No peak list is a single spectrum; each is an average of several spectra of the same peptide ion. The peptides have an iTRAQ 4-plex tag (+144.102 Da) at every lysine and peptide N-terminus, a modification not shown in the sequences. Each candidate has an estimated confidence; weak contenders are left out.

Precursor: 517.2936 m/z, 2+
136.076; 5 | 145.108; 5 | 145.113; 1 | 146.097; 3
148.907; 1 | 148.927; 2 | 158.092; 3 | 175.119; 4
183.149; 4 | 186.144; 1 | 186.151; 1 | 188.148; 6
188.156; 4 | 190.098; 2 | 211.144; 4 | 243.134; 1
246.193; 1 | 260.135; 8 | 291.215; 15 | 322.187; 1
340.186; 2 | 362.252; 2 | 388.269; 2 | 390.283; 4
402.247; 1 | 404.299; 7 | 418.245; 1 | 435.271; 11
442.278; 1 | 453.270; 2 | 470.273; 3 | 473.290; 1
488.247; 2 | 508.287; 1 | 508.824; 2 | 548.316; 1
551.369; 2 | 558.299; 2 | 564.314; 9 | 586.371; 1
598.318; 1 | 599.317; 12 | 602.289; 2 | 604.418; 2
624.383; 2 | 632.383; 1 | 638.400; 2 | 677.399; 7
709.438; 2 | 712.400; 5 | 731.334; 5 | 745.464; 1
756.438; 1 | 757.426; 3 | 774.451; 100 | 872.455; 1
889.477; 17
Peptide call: DPLELFR
ID confidence: 99%
Other contenders: none close
Modified residues: only the fixed ones | Chemical formula: C45[13C]3H76N11[15N]O13 | Monoisotopic mass: 1032.5726 Da
Fragment assignments: cleaved tag (145.108), y1-NH3 (158.092), y1 (175.119), internal PL-CO (183.149), internal PL (211.144), internal LE (243.134), b1 (260.135), y2 (322.187), internal PLE (340.186), y3-NH3 (418.245), y3 (435.271), a3 (442.278), internal PLEL (453.270), b3 (470.273), parent-H2O++ (508.287), y4 (564.314), b4 (599.317), y5 (677.399), b5 (712.400), y6-H2O (756.438), y6-NH3 (757.426), y6 (774.451)

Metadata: The analysed material came from Plasmodium falciparum. Ions fragmented via HCD.